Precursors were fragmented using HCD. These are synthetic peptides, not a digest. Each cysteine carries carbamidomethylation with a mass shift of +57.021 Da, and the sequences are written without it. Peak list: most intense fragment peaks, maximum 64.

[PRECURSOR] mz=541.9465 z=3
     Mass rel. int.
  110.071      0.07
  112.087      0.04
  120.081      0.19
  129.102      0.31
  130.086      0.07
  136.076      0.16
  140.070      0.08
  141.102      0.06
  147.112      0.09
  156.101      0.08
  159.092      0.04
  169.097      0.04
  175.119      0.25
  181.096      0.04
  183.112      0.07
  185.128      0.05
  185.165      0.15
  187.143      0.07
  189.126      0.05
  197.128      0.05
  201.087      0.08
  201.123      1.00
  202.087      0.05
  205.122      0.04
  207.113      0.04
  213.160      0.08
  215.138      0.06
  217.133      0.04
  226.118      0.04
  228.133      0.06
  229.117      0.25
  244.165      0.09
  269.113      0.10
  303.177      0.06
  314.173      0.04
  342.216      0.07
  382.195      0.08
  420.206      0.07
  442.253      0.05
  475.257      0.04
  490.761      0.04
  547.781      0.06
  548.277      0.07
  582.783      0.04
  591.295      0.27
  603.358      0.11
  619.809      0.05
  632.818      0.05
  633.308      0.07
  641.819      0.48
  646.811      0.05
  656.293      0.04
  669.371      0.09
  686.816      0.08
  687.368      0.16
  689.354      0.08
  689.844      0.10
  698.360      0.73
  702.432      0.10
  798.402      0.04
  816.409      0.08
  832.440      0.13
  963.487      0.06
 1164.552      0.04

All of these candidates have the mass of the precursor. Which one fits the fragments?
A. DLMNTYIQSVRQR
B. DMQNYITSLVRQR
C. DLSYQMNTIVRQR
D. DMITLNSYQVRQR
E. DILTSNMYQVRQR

Option E.

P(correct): 99%
Matched peaks: {"immonium R-NH3": 112.087, "immonium Y": 136.076, "y1": 175.119, "internal-LT-CO": 187.143, "internal-LT-H2O": 197.128, "a2": 201.123, "internal-LT": 215.138, "internal-QV": 228.133, "b2": 229.117, "y2": 303.177, "y3-NH3": 442.253, "y7^2": 490.761, "y8^2": 547.781, "y9-NH3^2": 582.783, "y9^2": 591.295, "y10-H2O^2": 632.818, "y10-NH3^2": 633.308, "y10^2": 641.819, "y11-H2O^2": 689.354, "y11-NH3^2": 689.844, "y11^2": 698.360, "y6-NH3": 832.440, "y7-NH3": 963.487, "y9-NH3": 1164.552}